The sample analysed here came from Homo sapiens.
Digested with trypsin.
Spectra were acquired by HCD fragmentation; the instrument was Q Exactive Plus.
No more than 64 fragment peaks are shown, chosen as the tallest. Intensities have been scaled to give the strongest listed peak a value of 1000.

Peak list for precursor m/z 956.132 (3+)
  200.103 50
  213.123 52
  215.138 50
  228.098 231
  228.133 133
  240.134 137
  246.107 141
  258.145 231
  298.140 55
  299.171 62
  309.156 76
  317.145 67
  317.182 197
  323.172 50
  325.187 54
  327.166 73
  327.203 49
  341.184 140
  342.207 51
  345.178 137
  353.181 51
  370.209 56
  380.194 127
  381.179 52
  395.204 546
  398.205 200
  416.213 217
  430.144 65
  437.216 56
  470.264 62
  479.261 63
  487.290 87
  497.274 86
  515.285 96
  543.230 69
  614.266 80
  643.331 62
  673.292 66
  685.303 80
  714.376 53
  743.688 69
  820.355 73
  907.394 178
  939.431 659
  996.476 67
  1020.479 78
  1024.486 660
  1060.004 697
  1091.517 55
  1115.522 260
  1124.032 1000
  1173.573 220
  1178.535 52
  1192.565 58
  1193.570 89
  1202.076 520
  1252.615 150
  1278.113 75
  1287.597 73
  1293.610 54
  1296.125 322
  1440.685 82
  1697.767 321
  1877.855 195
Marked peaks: -
Sequence: none found